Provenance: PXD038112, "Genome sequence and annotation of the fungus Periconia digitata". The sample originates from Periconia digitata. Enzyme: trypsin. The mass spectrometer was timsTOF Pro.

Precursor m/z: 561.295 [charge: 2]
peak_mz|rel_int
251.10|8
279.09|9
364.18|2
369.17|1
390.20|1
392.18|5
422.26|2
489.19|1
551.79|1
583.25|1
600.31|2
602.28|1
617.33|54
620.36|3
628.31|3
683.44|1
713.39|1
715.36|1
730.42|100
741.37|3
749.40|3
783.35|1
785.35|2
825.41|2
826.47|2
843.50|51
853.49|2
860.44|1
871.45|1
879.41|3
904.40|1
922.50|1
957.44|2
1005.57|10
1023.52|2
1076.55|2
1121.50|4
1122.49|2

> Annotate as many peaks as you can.
- 390.20: y3
- 617.33: y5
- 730.42: y6
- 843.50: y7
- 422.26: y7(2+)
- 279.09: b2
- 392.18: b3
- 860.44: b7
- 600.31: y5-17
- 713.39: y6-17
- 826.47: y7-17
- 602.28: b5-17
- 715.36: b6-17
- 251.10: a2
- 364.18: a3

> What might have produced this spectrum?
DYIINLQSR (prob. 99%)